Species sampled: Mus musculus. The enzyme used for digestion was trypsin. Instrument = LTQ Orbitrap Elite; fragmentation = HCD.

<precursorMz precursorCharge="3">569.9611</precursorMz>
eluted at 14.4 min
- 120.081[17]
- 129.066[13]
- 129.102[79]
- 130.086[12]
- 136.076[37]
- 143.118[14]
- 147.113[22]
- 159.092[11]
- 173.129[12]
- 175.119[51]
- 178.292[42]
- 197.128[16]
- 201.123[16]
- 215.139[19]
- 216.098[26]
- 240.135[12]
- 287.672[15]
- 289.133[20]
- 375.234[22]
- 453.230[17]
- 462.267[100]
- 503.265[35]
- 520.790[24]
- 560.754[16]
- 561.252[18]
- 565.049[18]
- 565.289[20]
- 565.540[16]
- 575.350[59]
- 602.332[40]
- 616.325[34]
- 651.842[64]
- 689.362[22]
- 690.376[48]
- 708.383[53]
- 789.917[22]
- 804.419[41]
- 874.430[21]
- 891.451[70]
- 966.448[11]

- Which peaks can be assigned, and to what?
  173.129 = internal LS-CO; 175.119 = y1; 197.128 = internal TL-H2O; 201.123 = internal LS; 215.139 = internal TL; 216.098 = internal SQ; 289.133 = b2; 375.234 = y3; 462.267 = y4; 503.265 = b4; 575.350 = y5; 602.332 = b5; 689.362 = b6; 690.376 = y6; 804.419 = y7; 874.430 = y8-NH3; 891.451 = y8

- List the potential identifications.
  C[Carbamidomethyl]KTLVSQSNDLSSLR [0.99]

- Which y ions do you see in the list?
  y1, y3, y4, y5, y6, y7 and y8.

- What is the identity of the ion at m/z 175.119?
  The m/z 175.119 peak is y1, meaning the last residue (R), charge 1+.